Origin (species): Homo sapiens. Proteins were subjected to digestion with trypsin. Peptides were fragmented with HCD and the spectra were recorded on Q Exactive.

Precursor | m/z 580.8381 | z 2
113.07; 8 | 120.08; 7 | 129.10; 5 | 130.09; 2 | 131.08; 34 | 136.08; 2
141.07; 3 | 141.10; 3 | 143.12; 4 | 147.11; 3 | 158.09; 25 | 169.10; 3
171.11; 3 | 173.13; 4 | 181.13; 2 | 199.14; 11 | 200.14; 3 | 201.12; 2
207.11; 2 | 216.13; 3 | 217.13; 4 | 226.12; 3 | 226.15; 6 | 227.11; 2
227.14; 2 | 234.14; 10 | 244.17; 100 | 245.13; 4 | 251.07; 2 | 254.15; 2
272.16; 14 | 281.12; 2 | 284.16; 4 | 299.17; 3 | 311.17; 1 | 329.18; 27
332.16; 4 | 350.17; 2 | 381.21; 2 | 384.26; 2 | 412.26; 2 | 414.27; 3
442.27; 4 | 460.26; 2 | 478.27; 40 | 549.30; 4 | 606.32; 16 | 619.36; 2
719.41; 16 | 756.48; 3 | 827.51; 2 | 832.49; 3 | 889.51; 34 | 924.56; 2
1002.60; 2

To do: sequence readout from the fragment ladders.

With m/z 580.8381 and charge 2+, the precursor has a neutral mass of 1159.662 Da.

Starting from water plus a proton (19.018), the y series reads from the C-terminus:
y1 147.11: +128.09 = K
y2 234.14: +87.03 = S
y3 381.21: +147.07 = F
y4 478.27: +97.06 = P
y5 549.30: +71.03 = A
y6 606.32: +57.02 = G
y7 719.41: +113.09 = L/I
y8 832.49: +113.08 = L/I
y9 889.51: +57.02 = G
y10 1002.60: +113.09 = L/I
MH+ - last y ion: 158.07 = T with the terminal +57.02

b series, N-terminal end first, starting from the mass of a proton (1.007):
b(n) 272.16: +271.15 = a gap, not read here
b(n) 329.18: +57.02 = G
b(n) 442.27: +113.09 = L/I

With a calculated mass of 1159.660 Da, (cam)-TIGIIGAPFSK is the matched peptide. Note that the steps do not separate L from I.

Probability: 85%
Identified fragments: 120.08 is F immonium | 129.10 is y1-H2O | 130.09 is y1-NH3 | 131.08 is a1 | 141.10 is int(AP-CO) | 143.12 is int(IG-CO) | 147.11 is y1 | 169.10 is int(AP) | 171.11 is int(IG) | 216.13 is y2-H2O | 217.13 is int(PF-CO) | 226.12 is int(GAP) | 234.14 is y2 | 244.17 is a2 | 245.13 is int(PF) | 254.15 is b2-H2O | 272.16 is b2 | 311.17 is b3-H2O | 329.18 is b3 | 332.16 is int(PFS) | 381.21 is y3 | 414.27 is a4 | 442.27 is b4 | 460.26 is y4-H2O | 478.27 is y4 | 549.30 is y5 | 606.32 is y6 | 719.41 is y7 | 832.49 is y8 | 889.51 is y9 | 1002.60 is y10